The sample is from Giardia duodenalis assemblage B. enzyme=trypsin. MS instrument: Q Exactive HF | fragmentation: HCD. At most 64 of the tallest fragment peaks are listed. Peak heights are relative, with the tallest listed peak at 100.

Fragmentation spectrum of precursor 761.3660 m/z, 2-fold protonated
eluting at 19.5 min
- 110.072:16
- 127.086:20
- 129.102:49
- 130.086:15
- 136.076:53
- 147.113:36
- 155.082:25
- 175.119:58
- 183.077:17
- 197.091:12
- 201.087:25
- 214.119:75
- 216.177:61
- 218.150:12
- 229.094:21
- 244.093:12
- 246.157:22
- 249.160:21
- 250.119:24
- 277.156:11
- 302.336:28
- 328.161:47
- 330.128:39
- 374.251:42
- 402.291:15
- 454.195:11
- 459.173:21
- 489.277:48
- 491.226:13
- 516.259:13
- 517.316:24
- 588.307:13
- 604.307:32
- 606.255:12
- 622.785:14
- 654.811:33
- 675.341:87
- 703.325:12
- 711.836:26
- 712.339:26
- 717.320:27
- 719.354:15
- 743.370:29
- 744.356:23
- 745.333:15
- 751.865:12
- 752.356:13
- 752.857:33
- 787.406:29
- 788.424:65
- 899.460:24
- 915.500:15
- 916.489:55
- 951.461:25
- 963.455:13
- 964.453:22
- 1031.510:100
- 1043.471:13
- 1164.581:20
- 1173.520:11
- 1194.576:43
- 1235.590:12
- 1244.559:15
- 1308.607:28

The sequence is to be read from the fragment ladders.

Converting the precursor at m/z 761.3660 (2+) to neutral mass gives 1520.717 Da.

y series, C-terminal residue first, counted from water plus a proton (19.018):
y1 175.119: +156.101 = R
y2 246.157: +71.038 = A
y3 374.251: +128.094 = K
y4 489.277: +115.026 = D
y5 604.307: +115.030 = D
y6 675.341: +71.034 = A
y7 788.424: +113.083 = L/I
y8 916.489: +128.065 = Q
y9 1031.510: +115.021 = D
y10 1194.576: +163.066 = Y
y11 1308.607: +114.031 = N
From the end of the y ladder to the whole peptide (MH+): 213.12 = perhaps G + R, or N + V (order unknown)

b ions: N-terminus first, starting mass one proton (1.007):
b2 214.119: +213.112 = perhaps G + R, or N + V (order unknown)
b3 328.161: +114.042 = N
b4 491.226: +163.065 = Y
b5 606.255: +115.029 = D

What the steps support is {213.112}NYDQLADDKAR; they leave the rest open. Any L could be I.

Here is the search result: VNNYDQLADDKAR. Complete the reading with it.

213.112: VN, 213.111 by calculation
Total: 1520.722 Da calculated, 1520.717 Da from the precursor.

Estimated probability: 0.99
Identified fragments:
imm. Y: 136.08
y1: 175.12
b2-NH3: 197.09
b2: 214.12
int. NN: 229.09
int. DQ: 244.09
y2: 246.16
b3: 328.16
y3: 374.25
y4: 489.28
b4: 491.23
y9^2: 516.26
y5: 604.31
b5: 606.26
y11^2: 654.81
y6: 675.34
y12-NH3^2: 703.33
y12^2: 711.84
y12^2 M+1: 712.34
p-H2O^2: 752.36
p-NH3^2: 752.86
y7: 788.42
y8-NH3: 899.46
y8: 916.49
y9: 1031.51
y10: 1194.58
y11: 1308.61